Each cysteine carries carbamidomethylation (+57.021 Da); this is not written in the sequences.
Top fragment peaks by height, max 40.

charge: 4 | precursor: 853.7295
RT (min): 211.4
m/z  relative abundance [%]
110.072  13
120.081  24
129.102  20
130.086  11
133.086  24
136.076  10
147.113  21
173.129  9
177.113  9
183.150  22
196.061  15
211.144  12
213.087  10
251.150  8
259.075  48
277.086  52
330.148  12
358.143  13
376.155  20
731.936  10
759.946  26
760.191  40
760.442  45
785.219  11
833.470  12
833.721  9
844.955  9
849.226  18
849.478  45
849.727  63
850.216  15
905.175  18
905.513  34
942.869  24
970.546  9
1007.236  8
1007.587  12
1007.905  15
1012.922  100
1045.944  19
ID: EM(ox)VPIIAQYGDVLVRNLRREAETGKPVTLK, toss-up
Measured neutral mass: 3410.889 Da
Explained peaks:
1012.922	y27³⁺
849.727	prec-NH3⁴⁺ isotope
277.086	b2
259.075	b2-H2O
849.478	prec-NH3⁴⁺
905.513	y24³⁺ isotope
942.869	y25³⁺
183.150	int PI-CO
147.113	y1
129.102	y1-H2O
376.155	b3
1045.944	y28³⁺
905.175	y24³⁺
849.226	prec-H2O⁴⁺
358.143	b3-H2O
211.144	int PI
130.086	y1-NH3
213.087	b2-CH4SO
136.076	Y immonium

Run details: Sample from Homo sapiens. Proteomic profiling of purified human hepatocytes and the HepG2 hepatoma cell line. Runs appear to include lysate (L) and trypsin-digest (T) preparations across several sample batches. Sample details: method: Q Exactive, LC-MS/MS. Digestion protease: trypsin. Fragmentation by HCD.